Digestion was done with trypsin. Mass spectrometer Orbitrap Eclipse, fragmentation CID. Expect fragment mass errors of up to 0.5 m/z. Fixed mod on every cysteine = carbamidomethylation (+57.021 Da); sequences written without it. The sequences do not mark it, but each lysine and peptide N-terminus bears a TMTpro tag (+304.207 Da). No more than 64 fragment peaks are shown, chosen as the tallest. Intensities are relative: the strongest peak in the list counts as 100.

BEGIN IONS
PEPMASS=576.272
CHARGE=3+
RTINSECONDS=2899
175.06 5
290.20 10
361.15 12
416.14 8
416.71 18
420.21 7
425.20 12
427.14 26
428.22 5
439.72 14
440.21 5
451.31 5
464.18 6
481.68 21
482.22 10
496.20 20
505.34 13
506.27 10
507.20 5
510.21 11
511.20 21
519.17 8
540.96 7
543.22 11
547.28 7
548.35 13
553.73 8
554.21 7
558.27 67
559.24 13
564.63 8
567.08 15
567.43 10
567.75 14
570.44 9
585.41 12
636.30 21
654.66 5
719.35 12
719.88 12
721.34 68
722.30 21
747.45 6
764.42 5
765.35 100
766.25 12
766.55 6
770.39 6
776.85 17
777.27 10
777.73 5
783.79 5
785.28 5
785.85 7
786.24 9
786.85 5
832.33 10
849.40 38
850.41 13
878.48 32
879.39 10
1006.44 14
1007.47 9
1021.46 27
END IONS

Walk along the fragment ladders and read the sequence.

The precursor ion (m/z 576.272, charge 3+) has a neutral mass of 1725.794 Da.

We read the y series from the C-terminus, starting from water plus a proton (19.018):
y1 175.06: +156.04 = R
y2 290.20: +115.14 = D
y3 427.14: +136.94 = H
y4 558.27: +131.13 = M
y5 721.34: +163.07 = Y
y6 849.40: +128.06 = Q
Step from the last y ion to MH+: 877.40 = unidentified residues

b ladder from the N-terminus, baseline proton = 1.007:
b1 420.21: +419.20 = D with the terminal +304.21
b3 636.30: +216.09 = a mass that would fit D + T, or E + S
b4 765.35: +129.05 = E
b5 878.48: +113.13 = L/I
b6 1006.44: +127.96 = Q

The steps fix D[216.09 Da]ELQYMHDR, where a mass stands for residues that they leave open. Read L as L or I.

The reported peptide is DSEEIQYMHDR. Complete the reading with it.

SE accounts for the 216.09 gap (calc. 216.075).
The peptide's calculated mass is 1725.795 Da.

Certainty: 99%
Explained peaks:
175.06 → y1
290.20 → y2
427.14 → y3
558.27 → y4
721.34 → y5
361.15 → y5²⁺
849.40 → y6
425.20 → y6²⁺
481.68 → y7²⁺
420.21 → b1
636.30 → b3
765.35 → b4
878.48 → b5
439.72 → b5²⁺
1006.44 → b6
585.41 → b7²⁺
719.35 → b9²⁺
776.85 → b10²⁺
832.33 → y6-NH3
747.45 → b4-H2O
570.44 → parent-H2O³⁺
428.22 → y3 13C
559.24 → y4 13C
722.30 → y5 13C
766.25 → b4 13C
850.41 → y6 13C
879.39 → b5 13C
1007.47 → b6 13C